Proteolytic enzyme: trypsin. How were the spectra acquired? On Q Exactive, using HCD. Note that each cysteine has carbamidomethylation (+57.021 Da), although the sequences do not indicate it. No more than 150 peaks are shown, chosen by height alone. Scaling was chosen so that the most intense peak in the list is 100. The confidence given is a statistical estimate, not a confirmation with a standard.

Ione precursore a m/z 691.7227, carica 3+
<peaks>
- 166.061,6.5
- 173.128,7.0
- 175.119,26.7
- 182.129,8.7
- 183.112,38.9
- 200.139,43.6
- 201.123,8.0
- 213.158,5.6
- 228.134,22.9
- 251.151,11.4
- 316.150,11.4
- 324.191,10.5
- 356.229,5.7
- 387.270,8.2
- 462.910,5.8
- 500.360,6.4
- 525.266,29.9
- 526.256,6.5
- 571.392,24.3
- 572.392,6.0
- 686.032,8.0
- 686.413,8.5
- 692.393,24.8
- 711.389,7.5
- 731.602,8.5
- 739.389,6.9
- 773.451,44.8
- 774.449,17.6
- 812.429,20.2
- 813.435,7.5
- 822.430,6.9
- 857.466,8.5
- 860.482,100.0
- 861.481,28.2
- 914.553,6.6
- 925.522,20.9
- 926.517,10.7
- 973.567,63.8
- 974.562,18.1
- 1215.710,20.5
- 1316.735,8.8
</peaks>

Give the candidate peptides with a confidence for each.
  QVLSDLTTK(+114.04)LSSDALVLR - 99%

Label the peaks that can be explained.
175.119 → y1
387.270 → y3
500.360 → y4
571.392 → y5
686.413 → y6
773.451 → y7
860.482 → y8
973.567 → y9
1215.710 → y10
228.134 → b2
324.191 → b3-NH3
525.266 → b5-H2O
526.256 → b5-NH3
200.139 → a2
173.128 → LS-CO internal
183.112 → LS-H2O internal
201.123 → LS internal
213.158 → VL internal
316.150 → LSD internal
356.229 → K(+114.04)L internal
572.392 → y5+i
774.449 → y7+i
861.481 → y8+i
974.562 → y9+i

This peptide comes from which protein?
Ufm1-specific protease 2 (Ufsp2, Q99K23), residues 31 to 48.

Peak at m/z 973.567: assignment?
You are looking at y9 at m/z 973.567, which corresponds to the last 9 residues (LSSDALVLR), charge 1+.